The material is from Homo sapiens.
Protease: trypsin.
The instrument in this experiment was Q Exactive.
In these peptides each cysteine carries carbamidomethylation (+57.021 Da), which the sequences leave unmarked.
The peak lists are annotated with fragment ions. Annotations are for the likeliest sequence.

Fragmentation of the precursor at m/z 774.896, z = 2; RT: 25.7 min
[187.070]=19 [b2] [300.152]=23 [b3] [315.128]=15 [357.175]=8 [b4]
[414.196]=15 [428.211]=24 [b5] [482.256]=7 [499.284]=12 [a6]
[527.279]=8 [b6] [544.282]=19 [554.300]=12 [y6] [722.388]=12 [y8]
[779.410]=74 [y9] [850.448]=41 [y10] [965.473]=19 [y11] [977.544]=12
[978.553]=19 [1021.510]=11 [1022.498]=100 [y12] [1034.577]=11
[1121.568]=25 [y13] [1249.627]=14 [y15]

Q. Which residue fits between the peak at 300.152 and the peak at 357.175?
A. The step is 57.023; glycine (G) has residue mass 57.021 and matches it.

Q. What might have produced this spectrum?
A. GEIGAVGN(deam)AGPAGPAGPR
Match probability: 99%